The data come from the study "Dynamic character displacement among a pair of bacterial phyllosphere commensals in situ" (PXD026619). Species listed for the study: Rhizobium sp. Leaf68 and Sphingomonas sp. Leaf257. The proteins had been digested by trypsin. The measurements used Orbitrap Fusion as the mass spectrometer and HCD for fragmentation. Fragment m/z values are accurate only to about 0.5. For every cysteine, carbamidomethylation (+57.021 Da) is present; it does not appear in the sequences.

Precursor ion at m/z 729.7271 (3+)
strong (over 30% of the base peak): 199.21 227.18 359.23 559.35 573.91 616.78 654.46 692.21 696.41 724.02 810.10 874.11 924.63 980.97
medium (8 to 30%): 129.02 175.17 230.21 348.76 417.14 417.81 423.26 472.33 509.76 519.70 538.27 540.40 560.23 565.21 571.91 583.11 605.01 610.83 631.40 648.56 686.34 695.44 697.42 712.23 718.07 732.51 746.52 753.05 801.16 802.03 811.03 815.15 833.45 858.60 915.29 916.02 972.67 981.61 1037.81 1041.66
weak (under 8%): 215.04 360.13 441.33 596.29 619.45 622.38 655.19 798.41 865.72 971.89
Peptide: ILLTKNDKDAGGQHHSIPSR (99%)
Modifications: none | Calculated mass: 2186.1556 Da | Precursor mass error: +1.8 ppm | Explained intensity: 78% | Bonds covered: 17 of 19 | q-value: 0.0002 | Precursor neutral mass: 2186.159 Da | Residues whose order the peaks leave open: G12-Q13, P18-S19
Peak assignments: 175.17 (y1); 199.21 (a2); 227.18 (b2); 348.76 (y6^2+); 359.23 (y3); 360.13 (y3 13C); 423.26 (b4-H2O); 441.33 (b4); 472.33 (y4); 509.76 (y9^2+); 538.27 (y10^2+); 540.40 (y15^3+); 559.35 (y5); 560.23 (y5 13C); 573.91 (y11^2+); 583.11 (y16^3+); 616.78 (y17^3+); 622.38 (y12-H2O^2+); 631.40 (y12^2+); 654.46 (y18^3+); 692.21 (y19^3+); 695.44 (y13^2+); 696.41 (y6); 697.42 (y6 13C); 724.02 (p-H2O^3+); 746.52 (b14^2+); 753.05 (y14^2+); 798.41 (b7); 810.10 (y15^2+); 815.15 (b15^2+); 833.45 (y7); 858.60 (b16^2+); 874.11 (y16^2+); 915.29 (b17^2+); 924.63 (y17^2+); 971.89 (y18-H2O^2+); 980.97 (y18^2+); 1037.81 (y19^2+); 1041.66 (b9)